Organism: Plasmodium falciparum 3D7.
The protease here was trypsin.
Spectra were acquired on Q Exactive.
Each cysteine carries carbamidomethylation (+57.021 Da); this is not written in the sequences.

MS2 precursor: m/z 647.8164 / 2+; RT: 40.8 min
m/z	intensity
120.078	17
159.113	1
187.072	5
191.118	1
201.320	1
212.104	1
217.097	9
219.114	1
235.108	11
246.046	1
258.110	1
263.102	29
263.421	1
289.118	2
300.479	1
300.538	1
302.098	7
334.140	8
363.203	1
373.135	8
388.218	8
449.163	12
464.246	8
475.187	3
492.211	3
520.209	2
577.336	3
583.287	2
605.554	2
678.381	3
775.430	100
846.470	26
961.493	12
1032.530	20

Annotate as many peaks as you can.
363.203,y3 +TSR
464.246,y4 +T
577.336,y5 +I
678.381,y6 +T
775.430,y7 +P
388.218,y7 2+
846.470,y8 +A
961.493,y9 +D
1032.530,y10 +A
263.102,b2 +FD
334.140,b3 +A
449.163,b4 +D
520.209,b5 +A
235.108,a2
492.211,a5
187.072,int. DA
258.110,int. ADA
302.098,int. DAD
373.135,int. DADA
120.078,Imm-F

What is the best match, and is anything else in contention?
1. FDADAPTITTSR (prob. 0.99)

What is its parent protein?
GPI ethanolamine phosphate transferase 3, putative (PF3D7_1214100, Q8I5R4), residues 168 to 179.

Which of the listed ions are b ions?
b2, b3, b4 and b5.

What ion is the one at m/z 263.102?
At m/z 263.102: b2, corresponding to the first 2 residues (FD), charge 1+.